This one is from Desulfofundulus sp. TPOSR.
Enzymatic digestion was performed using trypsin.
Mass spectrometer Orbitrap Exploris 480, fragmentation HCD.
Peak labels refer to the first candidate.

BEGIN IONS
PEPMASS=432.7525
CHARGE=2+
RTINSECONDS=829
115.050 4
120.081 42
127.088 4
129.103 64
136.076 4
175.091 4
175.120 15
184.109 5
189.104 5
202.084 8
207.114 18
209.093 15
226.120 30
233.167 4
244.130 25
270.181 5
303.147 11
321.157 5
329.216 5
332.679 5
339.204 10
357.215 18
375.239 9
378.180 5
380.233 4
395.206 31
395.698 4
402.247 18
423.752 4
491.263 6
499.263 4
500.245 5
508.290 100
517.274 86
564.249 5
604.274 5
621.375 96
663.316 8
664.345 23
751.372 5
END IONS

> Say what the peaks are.
175.12 = y1, 395.21 = y3, 508.29 = y4, 621.38 = y5, 375.24 = y6²⁺, 244.13 = b2, 357.22 = b3, 321.16 = y2-NH3, 378.18 = y3-NH3, 491.26 = y4-NH3, 226.12 = b2-H2O, 339.20 = b3-H2O, 329.22 = a3, 423.75 = prec-H2O²⁺, 136.08 = Y immonium

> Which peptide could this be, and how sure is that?
DKILGYR - 99%

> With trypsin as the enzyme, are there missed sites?
1: after K2.